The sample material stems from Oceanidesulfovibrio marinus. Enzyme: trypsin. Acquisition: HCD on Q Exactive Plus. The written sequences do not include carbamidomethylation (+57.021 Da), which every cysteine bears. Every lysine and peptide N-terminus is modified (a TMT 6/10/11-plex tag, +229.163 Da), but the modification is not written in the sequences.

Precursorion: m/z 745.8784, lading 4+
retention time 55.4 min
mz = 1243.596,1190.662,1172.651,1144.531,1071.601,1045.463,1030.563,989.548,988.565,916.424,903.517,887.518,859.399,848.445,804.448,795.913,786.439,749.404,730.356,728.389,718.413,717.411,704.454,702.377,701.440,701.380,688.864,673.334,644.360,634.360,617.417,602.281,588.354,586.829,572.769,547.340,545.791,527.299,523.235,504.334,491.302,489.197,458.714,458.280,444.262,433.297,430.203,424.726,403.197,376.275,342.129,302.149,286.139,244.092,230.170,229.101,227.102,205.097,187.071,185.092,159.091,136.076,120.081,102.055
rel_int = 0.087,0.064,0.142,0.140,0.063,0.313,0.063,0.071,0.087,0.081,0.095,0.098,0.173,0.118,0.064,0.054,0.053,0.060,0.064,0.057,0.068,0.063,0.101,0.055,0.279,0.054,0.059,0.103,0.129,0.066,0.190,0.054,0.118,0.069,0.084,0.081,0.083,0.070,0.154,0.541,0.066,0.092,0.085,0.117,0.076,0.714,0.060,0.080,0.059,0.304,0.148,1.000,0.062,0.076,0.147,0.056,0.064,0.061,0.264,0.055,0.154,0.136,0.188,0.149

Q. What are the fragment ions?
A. immonium E (102.055), immonium F (120.081), cleaved tag (230.170), int(GEG) (244.092), int(GEV) (286.139), int(PED) (342.129), y1 (376.275), y2 (433.297), int(FPED) (489.197), y3 (504.334), int(PEDFL) (602.281), y4 (617.417), b4 (673.334), b5 (730.356), y12++ (795.913), b6 (859.399), b7 (916.424), y7 (989.548), b8 (1045.463), b9 (1144.531), b10 (1243.596)

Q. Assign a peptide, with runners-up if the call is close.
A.
  ADQEGEGEVVFPEDFLNEELAGK	confident
Further peaks fit a co-eluting peptide: MITAGTVPFPMLSDGGGK/3 at m/z 746.41, with y4 (547.340), y6 (749.404), b6 (804.448), b7 (903.517)